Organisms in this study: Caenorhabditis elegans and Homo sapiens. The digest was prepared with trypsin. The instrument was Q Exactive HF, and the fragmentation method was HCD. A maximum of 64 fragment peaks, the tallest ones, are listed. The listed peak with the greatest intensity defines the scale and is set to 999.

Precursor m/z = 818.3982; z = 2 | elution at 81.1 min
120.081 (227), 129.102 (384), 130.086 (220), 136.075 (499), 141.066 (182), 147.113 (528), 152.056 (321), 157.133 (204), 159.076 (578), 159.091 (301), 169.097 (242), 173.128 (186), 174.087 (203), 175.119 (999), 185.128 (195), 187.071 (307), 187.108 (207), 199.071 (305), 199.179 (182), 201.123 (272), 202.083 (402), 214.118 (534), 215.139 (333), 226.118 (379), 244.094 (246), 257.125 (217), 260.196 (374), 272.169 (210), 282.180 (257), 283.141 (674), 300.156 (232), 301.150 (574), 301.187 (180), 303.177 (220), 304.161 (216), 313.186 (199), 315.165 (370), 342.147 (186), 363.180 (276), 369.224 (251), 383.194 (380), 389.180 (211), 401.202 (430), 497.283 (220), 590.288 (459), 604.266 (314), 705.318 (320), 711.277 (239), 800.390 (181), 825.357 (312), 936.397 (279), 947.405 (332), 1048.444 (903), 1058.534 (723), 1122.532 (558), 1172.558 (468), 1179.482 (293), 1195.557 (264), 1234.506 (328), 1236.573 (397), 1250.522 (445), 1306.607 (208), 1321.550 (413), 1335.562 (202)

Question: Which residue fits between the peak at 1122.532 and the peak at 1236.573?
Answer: The distance between the peaks is 114.041, which fits the residue mass of asparagine (N), 114.043.

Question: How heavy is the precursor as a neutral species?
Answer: 1634.782 Da, obtained as 2 × (m/z − 1.00728).

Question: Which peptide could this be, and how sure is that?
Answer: VNSVNPTVVM[Oxidation]TDMGR [0.98]

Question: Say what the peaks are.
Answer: 175.119: y(1), 363.180: y(3), 825.357: y(7), 1122.532: y(10), 1236.573: y(11), 214.118: b(2), 301.150: b(3), 1058.534: y(10)-CH4SO, 283.141: b(3)-H2O, 383.194: b(4)-NH3

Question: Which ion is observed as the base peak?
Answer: m/z 175.119 is assigned as y(1), that is, the last residue (R), charge 1+.

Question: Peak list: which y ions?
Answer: y1, y3, y7, y10 and y11.